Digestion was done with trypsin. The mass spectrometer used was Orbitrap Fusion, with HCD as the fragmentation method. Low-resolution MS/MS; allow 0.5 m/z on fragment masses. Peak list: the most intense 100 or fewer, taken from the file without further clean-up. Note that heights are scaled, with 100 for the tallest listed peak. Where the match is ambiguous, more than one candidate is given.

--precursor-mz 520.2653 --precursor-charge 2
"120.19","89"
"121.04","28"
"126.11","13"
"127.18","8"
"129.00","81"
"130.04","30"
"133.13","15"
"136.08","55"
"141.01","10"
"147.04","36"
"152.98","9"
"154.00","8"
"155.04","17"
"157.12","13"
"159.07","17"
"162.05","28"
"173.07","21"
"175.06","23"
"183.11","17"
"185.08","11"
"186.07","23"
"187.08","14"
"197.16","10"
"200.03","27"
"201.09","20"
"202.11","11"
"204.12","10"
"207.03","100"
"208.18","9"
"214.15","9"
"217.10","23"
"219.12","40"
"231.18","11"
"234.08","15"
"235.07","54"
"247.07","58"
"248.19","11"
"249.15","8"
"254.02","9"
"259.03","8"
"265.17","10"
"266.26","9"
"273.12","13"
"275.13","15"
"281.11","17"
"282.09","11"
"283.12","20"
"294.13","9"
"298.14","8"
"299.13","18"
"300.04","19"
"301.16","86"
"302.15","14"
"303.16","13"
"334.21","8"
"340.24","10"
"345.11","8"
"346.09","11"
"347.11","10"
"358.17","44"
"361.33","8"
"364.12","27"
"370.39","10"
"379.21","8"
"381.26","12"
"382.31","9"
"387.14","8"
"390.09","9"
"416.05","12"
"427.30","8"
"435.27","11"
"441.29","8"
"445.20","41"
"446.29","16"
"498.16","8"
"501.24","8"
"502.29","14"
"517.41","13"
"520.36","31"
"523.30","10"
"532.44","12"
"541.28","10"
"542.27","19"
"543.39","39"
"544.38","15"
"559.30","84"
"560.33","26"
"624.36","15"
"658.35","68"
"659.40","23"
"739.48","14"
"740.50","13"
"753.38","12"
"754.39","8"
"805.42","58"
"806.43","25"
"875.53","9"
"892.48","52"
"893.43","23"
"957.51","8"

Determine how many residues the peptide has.
It has 10 residues.

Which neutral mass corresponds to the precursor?
Computed: 1038.516 Da. Method: (m/z − 1.00728) × 2.

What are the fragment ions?
207.03	a2
301.16	y3
559.30	y6
129.00	y1-H2O
658.35	y7
805.42	y8
235.07	b2
892.48	y9
358.17	y4
445.20	y5
147.04	y1
364.12	b3-H2O
560.33	y6 M+1
806.43	y8 M+1
217.10	b2-H2O
659.40	y7 M+1
186.07	y2-H2O
283.12	y3-H2O
542.27	y6-NH3
446.29	y5 M+1
541.28	y6-H2O
204.12	y2
427.30	y5-H2O

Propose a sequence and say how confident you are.
FSFVNSGPGK
Probability correct: 99%

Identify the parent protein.
Env protein (F8S327), residues 156 to 165; the same sequence is also encoded elsewhere (other genes: 16).

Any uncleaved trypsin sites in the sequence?
None were missed.

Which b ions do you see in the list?
b2.

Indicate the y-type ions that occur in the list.
y1, y2, y3, y4, y5, y6, y7, y8 and y9.